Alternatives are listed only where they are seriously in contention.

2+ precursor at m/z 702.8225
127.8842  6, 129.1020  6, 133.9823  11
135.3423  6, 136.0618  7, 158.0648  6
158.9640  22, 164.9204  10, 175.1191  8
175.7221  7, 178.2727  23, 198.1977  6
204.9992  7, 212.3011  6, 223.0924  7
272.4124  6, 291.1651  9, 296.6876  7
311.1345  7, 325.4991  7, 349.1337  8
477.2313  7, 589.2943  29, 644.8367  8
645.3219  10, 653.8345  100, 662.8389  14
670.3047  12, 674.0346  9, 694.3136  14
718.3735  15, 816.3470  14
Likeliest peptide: none found
Neutral mass: 1403.630 Da

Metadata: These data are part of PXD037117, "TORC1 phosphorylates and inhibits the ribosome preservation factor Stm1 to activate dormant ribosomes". Species in the dataset: Saccharomyces cerevisiae and Homo sapiens. Recorded for this sample: extract: phosphopeptides (Fe(III)-IMAC enrichment). Mass spectrometer: Orbitrap Fusion Lumos.